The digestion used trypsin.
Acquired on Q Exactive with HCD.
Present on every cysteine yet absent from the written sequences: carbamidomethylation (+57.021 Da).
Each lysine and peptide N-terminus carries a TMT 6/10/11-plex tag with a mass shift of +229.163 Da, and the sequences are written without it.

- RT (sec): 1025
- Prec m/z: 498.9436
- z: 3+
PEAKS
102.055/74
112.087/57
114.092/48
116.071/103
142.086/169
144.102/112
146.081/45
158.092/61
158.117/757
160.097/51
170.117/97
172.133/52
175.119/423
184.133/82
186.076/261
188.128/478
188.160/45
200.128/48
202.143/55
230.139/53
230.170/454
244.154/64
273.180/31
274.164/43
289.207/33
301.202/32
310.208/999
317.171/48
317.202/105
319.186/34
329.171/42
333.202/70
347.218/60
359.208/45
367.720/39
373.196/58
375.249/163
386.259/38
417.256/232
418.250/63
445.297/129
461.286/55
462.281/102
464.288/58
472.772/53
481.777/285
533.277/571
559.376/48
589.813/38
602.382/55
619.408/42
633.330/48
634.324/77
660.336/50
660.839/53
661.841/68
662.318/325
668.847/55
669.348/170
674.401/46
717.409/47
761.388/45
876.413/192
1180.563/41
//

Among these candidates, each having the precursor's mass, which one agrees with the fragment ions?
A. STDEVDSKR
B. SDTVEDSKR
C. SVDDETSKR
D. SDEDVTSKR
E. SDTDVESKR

A fits best.

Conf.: confident
Peaks accounted for: {"102.06": "imm(E)", "112.09": "imm(R-NH3)", "158.09": "y1-NH3", "175.12": "y1", "230.17": "cleaved tag", "289.21": "a1", "301.20": "y3-H2O++", "310.21": "y3++", "317.20": "b1", "359.21": "y4-NH3++", "367.72": "y4++", "417.26": "y5++", "418.25": "b2", "445.30": "int(SK)", "472.77": "y6-H2O++", "481.78": "y6++", "533.28": "b3", "589.81": "y8++", "602.38": "y3-NH3", "619.41": "y3", "634.32": "a4", "662.32": "b4", "717.41": "y4-NH3", "761.39": "b5", "876.41": "b6"}